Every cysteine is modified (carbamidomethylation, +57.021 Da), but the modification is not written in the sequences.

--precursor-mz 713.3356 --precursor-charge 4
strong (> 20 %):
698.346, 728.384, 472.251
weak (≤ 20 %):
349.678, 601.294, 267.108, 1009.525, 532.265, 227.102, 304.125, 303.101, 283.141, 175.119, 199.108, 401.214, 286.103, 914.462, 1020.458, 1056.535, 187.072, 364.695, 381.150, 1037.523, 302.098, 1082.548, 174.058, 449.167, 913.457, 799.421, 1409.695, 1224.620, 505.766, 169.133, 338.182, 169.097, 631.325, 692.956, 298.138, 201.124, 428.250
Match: EHNIKKEDGTFYEFGEDIPEAPER - fairly high
Modified residues: none
Molecular formula: C126H184N32O44
Monoisotopic mass: 2849.3144 Da
Precursor error: -0.4 ppm
Intensity explained: 54%
Bond coverage: 8 of 23
Observed mass: 2849.313 Da
Residues the ladder does not order: E1-H2, I4-D17, P22-E23
Annotation:
mz,ion
175.12,y1
401.21,y3
472.25,y4
601.29,y5
698.35,y6
349.68,y6(2+)
267.11,b2
381.15,b3
1020.46,b17(2+)
169.10,int AP
187.07,int GE
199.11,int PE-CO
227.10,int PE
298.14,int PEA
302.10,int EDG
449.17,int FGED

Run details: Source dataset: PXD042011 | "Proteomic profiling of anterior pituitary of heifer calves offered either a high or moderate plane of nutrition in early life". Sample species: Bos taurus. Experimental condition: material: anterior pituitary; time: 21 weeks of age. Protease: trypsin. Run on Q Exactive HF, fragmented with HCD.